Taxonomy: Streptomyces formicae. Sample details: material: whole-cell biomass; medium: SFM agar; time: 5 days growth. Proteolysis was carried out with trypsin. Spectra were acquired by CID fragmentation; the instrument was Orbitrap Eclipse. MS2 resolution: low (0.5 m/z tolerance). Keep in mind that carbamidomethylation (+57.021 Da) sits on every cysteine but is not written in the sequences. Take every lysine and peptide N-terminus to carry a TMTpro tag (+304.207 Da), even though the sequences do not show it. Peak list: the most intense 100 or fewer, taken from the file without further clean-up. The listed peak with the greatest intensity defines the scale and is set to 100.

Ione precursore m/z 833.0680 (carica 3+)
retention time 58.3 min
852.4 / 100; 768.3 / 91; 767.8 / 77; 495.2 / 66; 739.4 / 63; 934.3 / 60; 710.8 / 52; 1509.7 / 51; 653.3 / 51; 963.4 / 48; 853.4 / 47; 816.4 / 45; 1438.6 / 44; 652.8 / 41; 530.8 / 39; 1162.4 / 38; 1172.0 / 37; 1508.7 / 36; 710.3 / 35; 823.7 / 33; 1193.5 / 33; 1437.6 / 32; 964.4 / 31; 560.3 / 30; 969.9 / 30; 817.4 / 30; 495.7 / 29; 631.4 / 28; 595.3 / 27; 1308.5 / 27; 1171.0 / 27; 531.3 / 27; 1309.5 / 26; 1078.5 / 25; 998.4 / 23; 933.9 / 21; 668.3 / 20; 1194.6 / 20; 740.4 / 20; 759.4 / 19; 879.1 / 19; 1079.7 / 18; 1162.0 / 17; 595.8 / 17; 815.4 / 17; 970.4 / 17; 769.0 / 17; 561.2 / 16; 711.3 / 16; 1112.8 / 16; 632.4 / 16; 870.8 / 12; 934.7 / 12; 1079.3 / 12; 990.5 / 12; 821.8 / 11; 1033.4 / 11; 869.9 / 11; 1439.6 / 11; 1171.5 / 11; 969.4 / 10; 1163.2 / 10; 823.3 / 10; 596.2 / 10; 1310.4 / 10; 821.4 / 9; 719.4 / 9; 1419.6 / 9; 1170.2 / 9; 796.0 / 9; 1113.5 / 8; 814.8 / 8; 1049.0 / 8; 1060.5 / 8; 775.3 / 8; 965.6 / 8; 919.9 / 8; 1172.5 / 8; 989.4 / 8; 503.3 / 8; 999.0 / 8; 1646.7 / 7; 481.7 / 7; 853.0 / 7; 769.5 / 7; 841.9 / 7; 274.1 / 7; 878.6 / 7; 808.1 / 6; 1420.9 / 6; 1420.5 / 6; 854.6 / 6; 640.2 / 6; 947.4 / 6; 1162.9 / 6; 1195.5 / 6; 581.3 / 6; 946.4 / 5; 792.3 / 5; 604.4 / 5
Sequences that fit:
1) EAYALHAEDDDFGQAGTQVR (prob. 0.99)
Modifications: only the fixed ones; Chemical formula: C101[13C]7H162N28[15N]2O38; Calculated monoisotopic mass: 2496.1842 Da; Intensity explained: 57%; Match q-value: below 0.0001; Organism: Streptomyces formicae; Neutral mass: 2496.182 Da; Order not fixed by the main ion series: E1-Y3
Ions assigned: 274.1 = y2 | 495.2 = b6^2 | 503.3 = y4 | 530.8 = b7^2 | 560.3 = y5 | 595.3 = b8^2 | 631.4 = y6 | 653.3 = b9^2 | 668.3 = b3 | 710.8 = b10^2 | 719.4 = y13^2 | 739.4 = b4 | 740.4 = b4 13C | 759.4 = y7 | 768.3 = b11^2 | 816.4 = y8 | 817.4 = y8 13C | 823.7 = y15^2 | 852.4 = b5 | 869.9 = b13^2 | 870.8 = y16-H2O^2 | 934.3 = b14^2 | 946.4 = y9-NH3 | 963.4 = y9 | 964.4 = y9 13C | 969.9 = b15^2 | 998.4 = b16^2 | 1049.0 = b17^2 | 1060.5 = b7 | 1078.5 = y10 | 1112.8 = b18^2 | 1162.4 = b19^2 | 1193.5 = y11 | 1194.6 = y11 13C | 1308.5 = y12 | 1309.5 = y12 13C | 1419.6 = b10 | 1420.5 = b10 13C | 1437.6 = y13 | 1508.7 = y14